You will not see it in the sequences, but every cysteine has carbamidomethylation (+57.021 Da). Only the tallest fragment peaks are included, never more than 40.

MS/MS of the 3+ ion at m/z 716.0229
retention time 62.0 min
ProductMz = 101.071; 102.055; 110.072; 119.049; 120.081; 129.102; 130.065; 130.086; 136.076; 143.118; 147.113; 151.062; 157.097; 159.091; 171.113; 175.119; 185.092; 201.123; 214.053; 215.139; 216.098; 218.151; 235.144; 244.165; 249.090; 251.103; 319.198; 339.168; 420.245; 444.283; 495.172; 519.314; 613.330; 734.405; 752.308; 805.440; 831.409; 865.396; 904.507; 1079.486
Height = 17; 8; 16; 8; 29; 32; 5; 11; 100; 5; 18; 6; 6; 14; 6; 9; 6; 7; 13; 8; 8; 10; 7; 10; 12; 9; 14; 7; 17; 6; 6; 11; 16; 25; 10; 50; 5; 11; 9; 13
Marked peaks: immonium Q at 101.07; immonium E at 102.06; y1-H2O at 129.10; y1-NH3 at 130.09; immonium Y at 136.08; VA-CO internal at 143.12; y1 at 147.11; VA internal at 171.11; y2-NH3 at 201.12; SQ internal at 216.10; y2 at 218.15; y3 at 319.20; y4 at 420.25; b4 at 495.17; y5 at 519.31; y7 at 734.41; b6 at 752.31; y8 at 805.44; b7 at 865.40; y9 at 904.51; b9 at 1079.49
First choice: TM[Dioxidation]TEKEIVDYVASQVTTAK [very likely, 85%]
Mods: dioxidation on M2; Formula: C91H152N22O35S; Monoisotopic mass: 2145.0511 Da; Precursor mass error: -2.0 ppm; Explained intensity: 67%; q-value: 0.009; Observed mass: 2145.047 Da

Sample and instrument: The digest was prepared with trypsin. Mass spectrometer: Q Exactive. Fragmentation method: HCD.